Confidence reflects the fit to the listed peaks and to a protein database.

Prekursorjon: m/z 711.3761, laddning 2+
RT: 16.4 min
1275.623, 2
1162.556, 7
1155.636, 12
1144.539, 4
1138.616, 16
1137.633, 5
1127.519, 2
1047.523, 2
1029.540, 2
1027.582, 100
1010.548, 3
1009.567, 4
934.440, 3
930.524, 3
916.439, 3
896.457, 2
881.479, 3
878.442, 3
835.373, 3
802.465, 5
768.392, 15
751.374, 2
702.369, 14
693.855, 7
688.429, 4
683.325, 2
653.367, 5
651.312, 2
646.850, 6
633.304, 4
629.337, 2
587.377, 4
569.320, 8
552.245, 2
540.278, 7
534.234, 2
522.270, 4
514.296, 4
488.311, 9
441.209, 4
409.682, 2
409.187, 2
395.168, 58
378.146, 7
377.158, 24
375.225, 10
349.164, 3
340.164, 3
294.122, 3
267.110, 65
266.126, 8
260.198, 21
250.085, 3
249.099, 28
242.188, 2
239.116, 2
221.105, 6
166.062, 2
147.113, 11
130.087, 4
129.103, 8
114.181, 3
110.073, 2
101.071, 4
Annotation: {"1027.582": "y9", "267.110": "b2", "395.168": "b3", "249.099": "b2-H2O", "377.158": "b3-H2O", "260.198": "y2", "1138.616": "y10-NH3", "702.369": "p-H2O(2+)", "1155.636": "y10", "147.113": "y1", "375.225": "y3", "488.311": "y4", "569.320": "y10-H2O(2+)", "266.126": "internal HQ", "129.103": "y1-H2O", "378.146": "b3-NH3", "1162.556": "b10", "540.278": "internal PQNTV", "646.850": "y11(2+)", "802.465": "y7", "653.367": "internal PQNTVI", "1137.633": "y10-H2O", "101.071": "Imm-Q", "1009.567": "y9-H2O", "1144.539": "b10-H2O", "587.377": "y5", "514.296": "y9(2+)", "688.429": "y6", "441.209": "internal PQNT", "130.087": "y1-NH3", "930.524": "y8", "934.440": "b8", "1010.548": "y9-NH3", "340.164": "internal PQN", "916.439": "b8-H2O", "835.373": "b7", "239.116": "a2", "409.187": "b7-H2O(2+)", "110.073": "Imm-H", "1047.523": "b9", "1275.623": "b11", "242.188": "y2-H2O", "409.682": "b7-NH3(2+)"}
What it could be:
#1 EHQPQNTVIDLK (99%)
PTMs: none
Precursor error: +4.6 ppm
Protein match: 3-deoxy-D-arabinoheptulosonate-7-phosphate synthase (SAMN02745219_02015, A0A1M6HH68)
Order taken from the database: none

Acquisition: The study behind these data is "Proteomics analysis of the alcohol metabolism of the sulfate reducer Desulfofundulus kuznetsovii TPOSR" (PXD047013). Sample origin: Desulfofundulus sp. TPOSR. Recorded for this sample: strain: TPOSR (DSM 110707); genome: GCF_011393055.1; material: cells; treatment: lactate (20 mM) as electron donor; time: mid-exponential phase. The digest was prepared with trypsin. The mass spectrometer used was Orbitrap Exploris 480, with HCD as the fragmentation method.